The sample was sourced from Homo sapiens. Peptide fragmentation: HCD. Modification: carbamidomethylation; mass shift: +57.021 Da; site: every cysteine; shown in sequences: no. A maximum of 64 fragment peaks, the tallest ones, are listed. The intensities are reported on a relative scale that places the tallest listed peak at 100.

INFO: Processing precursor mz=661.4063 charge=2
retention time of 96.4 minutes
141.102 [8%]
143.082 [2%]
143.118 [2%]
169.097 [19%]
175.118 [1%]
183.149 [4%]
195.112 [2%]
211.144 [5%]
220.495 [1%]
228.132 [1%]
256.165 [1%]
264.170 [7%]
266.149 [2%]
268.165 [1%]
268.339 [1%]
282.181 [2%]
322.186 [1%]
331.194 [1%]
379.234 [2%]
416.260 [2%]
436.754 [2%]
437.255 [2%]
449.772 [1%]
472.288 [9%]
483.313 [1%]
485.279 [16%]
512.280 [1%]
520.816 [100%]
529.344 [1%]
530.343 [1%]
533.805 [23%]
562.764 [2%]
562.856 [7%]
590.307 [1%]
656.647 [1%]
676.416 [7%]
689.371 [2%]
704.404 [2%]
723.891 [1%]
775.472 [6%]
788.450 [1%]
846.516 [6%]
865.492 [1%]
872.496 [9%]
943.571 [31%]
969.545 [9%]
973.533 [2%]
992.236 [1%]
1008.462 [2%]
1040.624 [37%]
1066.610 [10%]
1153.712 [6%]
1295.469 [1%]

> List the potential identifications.
APLPPAVFLGLAR (confident)

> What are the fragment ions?
175.118 is y1 +R | 416.260 is y4 +GLA | 529.344 is y5 +L | 676.416 is y6 +F | 775.472 is y7 +V | 846.516 is y8 +A | 943.571 is y9 +P | 472.288 is y9²⁺ | 1040.624 is y10 +P | 520.816 is y10²⁺ | 1153.712 is y11 +L | 169.097 is b2 +AP | 282.181 is b3 +L | 379.234 is b4 +P | 264.170 is b3-H2O | 141.102 is a2 | 183.149 is PL-CO internal | 195.112 is PP internal | 211.144 is PL internal | 266.149 is PPA internal | 268.165 is PAV internal

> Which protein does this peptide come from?
Farnesyl pyrophosphate synthase (FDPS, P14324), residues 400 to 412.